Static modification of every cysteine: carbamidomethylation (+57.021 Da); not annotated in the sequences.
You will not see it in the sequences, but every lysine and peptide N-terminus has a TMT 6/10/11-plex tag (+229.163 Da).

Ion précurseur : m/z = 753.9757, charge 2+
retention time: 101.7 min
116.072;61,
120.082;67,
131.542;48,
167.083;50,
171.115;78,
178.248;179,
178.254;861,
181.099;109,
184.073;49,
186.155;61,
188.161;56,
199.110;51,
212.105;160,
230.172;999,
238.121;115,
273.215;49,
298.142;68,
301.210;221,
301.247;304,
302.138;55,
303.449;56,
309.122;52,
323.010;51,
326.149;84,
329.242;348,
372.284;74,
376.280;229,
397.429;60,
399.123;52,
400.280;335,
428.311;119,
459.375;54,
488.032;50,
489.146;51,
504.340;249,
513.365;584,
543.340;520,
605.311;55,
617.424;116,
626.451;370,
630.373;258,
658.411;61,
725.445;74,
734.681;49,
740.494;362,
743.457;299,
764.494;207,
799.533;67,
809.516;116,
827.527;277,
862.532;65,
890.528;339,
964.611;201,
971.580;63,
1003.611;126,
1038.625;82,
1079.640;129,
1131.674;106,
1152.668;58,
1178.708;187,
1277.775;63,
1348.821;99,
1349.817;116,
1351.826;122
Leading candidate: VVDSLFIQK
P(correct): 0.99
Formula: C65[13C]8H121N13[15N]2O18
Precursor error: +9.6 ppm
Share of listed intensity explained: 47%
Cleavages seen: 8 of 8
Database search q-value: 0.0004
Protein match: ATPase (Dhaf_4768, B8FZ11)
Residues: 103-111
Protein's organism: Desulfitobacterium hafniense
Observed mass: 1505.937 Da
Residues whose order the peaks leave open: none
Interpreted peaks: imm F (120.082), cleaved tag (230.172), a(1) (301.247), int VDS (302.138), b(1) (329.242), y(1) (376.280), b(2) (428.311), y(2) (504.340), b(3) (543.340), y(3) (617.424), b(4) (630.373), b(5)-H2O (725.445), b(5) (743.457), y(4) (764.494), a(6) (862.532), b(6) (890.528), y(6) (964.611), b(7) (1003.611), y(7) (1079.640), b(8) (1131.674), y(8) (1178.708)

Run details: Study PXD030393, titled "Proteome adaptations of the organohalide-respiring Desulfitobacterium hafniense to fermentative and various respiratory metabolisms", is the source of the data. Species of origin: Desulfitobacterium hafniense DCB-2. The sample: strain: DCB-2; material: cells; extract: OFF-Gel peptide fraction; fraction: 06. Proteolysis was carried out with trypsin. MS instrument: Orbitrap Fusion Lumos | fragmentation: HCD.